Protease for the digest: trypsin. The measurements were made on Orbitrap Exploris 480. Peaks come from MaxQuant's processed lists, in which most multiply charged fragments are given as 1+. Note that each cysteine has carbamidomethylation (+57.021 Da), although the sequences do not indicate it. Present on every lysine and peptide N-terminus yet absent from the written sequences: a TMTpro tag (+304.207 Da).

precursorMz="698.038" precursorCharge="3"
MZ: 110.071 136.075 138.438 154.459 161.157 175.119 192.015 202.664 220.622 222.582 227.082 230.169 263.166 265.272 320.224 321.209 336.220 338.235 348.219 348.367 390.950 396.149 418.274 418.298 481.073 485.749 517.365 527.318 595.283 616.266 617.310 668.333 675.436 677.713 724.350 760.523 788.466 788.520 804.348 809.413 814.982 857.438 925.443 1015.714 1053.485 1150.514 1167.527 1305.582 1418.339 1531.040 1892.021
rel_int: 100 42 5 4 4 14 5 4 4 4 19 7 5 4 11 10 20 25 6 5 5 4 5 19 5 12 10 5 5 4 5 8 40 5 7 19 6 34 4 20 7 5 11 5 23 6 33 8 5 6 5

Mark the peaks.
  175.119 y1
  595.283 y4
  809.413 y6
  1053.485 y8
  1167.527 y9
  418.298 b1
  517.365 b2
  675.436 b4
  788.520 b5
  760.523 a5
  110.071 immonium H
  136.075 immonium Y

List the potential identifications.
LVTGIHNEDTIEQYR
Reliability: secure
Other possibilities: none

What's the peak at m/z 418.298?
The ion b1 accounts for m/z 418.298: the first residue (L), charge 1+.

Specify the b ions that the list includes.
b1, b2, b4 and b5.

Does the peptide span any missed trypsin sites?
None were missed.

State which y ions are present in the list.
y1, y4, y6, y8 and y9.